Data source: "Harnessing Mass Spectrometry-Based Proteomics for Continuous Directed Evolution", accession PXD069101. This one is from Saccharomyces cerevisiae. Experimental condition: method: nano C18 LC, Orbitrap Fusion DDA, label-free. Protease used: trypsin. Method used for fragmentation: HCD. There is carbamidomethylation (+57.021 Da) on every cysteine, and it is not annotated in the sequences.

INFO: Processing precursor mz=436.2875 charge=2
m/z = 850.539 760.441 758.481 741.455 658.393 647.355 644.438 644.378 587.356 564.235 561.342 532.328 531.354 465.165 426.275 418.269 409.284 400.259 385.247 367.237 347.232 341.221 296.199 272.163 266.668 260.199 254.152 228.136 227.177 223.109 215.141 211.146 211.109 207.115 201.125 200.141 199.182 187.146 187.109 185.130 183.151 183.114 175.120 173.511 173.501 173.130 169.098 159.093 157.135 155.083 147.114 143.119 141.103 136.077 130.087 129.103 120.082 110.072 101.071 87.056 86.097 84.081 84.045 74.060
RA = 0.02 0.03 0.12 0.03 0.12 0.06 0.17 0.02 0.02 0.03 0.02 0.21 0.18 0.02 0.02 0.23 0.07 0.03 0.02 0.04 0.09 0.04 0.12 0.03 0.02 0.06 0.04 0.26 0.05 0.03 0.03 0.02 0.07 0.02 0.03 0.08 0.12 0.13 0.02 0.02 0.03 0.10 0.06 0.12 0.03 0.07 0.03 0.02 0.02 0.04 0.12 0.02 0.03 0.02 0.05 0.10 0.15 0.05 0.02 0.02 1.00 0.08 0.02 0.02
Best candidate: LNIIASLK
Match probability: 0.99
Modified residues: none; Elemental formula: C40H74N10O11; Calculated mass: 870.5539 Da; Protein match: Protein phosphatase PP2A regulatory subunit A (TPD3, P31383); Order not shown by the fragments: none
Explained peaks: y1 at 147.11 | y2 at 260.20 | y3 at 347.23 | y4 at 418.27 | y5 at 531.35 | y6 at 644.44 | y7 at 758.48 | b2 at 228.14 | b3 at 341.22 | y1-H2O at 129.10 | y1-NH3 at 130.09 | y4-H2O at 400.26 | y4-NH3 2+ at 201.13 | y7-NH3 at 741.46 | b2-NH3 at 211.11 | a2 at 200.14 | int(IA-CO) at 157.14 | int(IA) at 185.13 | int(II-CO) at 199.18 | int(II) at 227.18 | int(IAS-H2O) at 254.15 | int(IAS) at 272.16 | int(IIAS) at 385.25 | immonium K-NH3 at 84.08 | immonium L/I at 86.10 | immonium N at 87.06